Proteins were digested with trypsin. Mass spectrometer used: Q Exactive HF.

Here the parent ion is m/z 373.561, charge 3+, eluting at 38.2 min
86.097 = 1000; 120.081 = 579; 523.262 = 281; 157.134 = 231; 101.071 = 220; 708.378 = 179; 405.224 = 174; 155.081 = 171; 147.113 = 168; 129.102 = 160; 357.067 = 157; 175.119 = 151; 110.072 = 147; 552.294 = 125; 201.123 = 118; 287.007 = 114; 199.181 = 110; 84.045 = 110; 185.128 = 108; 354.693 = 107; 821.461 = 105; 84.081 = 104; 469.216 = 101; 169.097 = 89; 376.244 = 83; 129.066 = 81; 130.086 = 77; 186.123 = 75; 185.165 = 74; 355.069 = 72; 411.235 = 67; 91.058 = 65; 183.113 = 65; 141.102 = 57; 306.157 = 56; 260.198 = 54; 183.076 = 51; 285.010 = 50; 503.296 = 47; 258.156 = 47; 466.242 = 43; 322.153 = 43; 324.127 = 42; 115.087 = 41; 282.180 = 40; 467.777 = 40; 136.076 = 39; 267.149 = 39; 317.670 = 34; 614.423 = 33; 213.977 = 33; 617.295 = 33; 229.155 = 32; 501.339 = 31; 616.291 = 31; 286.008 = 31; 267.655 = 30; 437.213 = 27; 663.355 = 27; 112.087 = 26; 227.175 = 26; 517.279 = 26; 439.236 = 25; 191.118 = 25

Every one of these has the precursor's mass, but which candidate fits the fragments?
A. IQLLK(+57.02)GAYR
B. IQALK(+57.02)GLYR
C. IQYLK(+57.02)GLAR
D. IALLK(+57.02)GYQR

(D)

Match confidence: 90%
Peak assignments:
86.097 → Imm-L/I
523.262 → y4
157.134 → a2
101.071 → Imm-Q
708.378 → y5
175.119 → y1
84.045 → Imm-Q-NH3
185.128 → b2
354.693 → y5^2
821.461 → y6
411.235 → y6^2
503.296 → y8^2
466.242 → y3
467.777 → y7^2
136.076 → Imm-Y
112.087 → Imm-R-NH3